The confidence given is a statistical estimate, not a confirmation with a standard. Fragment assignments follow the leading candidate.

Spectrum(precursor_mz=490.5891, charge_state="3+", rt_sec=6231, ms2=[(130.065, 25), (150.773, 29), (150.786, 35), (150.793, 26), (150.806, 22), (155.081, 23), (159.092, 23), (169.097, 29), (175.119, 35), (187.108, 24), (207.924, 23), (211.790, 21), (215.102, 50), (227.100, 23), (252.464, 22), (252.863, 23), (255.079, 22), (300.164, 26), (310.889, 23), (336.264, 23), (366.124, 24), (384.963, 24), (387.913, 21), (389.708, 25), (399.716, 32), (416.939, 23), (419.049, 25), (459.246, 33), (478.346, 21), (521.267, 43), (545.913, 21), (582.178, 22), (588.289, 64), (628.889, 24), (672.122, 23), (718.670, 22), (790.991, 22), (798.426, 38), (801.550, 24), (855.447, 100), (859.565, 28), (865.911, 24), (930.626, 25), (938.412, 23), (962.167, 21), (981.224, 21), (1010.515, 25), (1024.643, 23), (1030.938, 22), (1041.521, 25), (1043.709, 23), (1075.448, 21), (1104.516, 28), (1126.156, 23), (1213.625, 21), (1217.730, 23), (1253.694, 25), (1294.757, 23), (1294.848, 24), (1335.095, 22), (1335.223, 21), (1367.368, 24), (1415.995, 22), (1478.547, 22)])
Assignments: 175.119 [y1]; 459.246 [y3]; 588.289 [y4]; 798.426 [y6]; 399.716 [y6 2+]; 855.447 [y7]; 1041.521 [y8]; 521.267 [y8 2+]; 215.102 [b2]; 187.108 [a2]; 159.092 [imm. W]
What it could be:
  VDLTWGPLEFHR	99%
Share of listed intensity explained: 27%
Bond coverage: 7 of 11
Protein's organism: Chlamydomonas reinhardtii

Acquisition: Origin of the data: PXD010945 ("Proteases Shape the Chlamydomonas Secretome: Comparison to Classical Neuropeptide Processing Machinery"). Organism of origin: Chlamydomonas reinhardtii. Sample conditions: material: soluble secretome of mating gametes; extract: SDS-PAGE gel slice, tryptic digest. The enzyme used for digestion was trypsin. The experiment used Orbitrap Fusion as its mass spectrometer.